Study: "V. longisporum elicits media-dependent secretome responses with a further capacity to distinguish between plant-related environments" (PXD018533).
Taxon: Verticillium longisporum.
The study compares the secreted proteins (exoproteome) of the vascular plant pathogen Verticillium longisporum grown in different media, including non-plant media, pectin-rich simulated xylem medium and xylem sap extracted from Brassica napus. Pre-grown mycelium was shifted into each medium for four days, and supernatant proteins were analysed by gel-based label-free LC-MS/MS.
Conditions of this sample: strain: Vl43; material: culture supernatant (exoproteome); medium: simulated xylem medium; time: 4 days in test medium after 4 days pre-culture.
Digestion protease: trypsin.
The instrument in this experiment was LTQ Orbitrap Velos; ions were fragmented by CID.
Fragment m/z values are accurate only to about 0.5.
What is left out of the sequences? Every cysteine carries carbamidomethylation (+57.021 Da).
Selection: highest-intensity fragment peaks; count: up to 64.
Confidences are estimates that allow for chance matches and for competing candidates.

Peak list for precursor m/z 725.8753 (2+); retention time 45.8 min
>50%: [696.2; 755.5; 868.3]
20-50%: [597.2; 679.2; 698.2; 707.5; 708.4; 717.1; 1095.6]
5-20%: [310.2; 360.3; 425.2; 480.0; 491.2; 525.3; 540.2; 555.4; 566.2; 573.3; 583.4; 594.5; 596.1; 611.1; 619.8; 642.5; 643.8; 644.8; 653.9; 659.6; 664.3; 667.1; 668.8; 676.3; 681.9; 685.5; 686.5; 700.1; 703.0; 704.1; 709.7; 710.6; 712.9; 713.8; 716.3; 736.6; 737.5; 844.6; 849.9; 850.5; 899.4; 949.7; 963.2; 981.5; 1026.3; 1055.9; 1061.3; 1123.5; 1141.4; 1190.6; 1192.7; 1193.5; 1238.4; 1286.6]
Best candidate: VLE[+14.0157]NLLGTGDDYK, probability 0.90
Mods: methylation on E3
Calculated mass: 1449.7351 Da
Explained intensity: 52%
Observed mass: 1449.736 Da
Order taken from the database: Y12-K13
Ion assignments: 310.2 is y2 | 425.2 is y3 | 491.2 is y9++ | 540.2 is y4 | 555.4 is a5 | 566.2 is b5-NH3 | 583.4 is b5 | 597.2 is y5 | 619.8 is y11++ | 676.3 is y12++ | 696.2 is b6 | 698.2 is y6 | 717.1 is prec-H2O++ | 755.5 is y7 | 868.3 is y8 | 981.5 is y9 | 1095.6 is y10 | 1123.5 is b11-H2O | 1141.4 is b11 | 1238.4 is y11 | 1286.6 is b12-H2O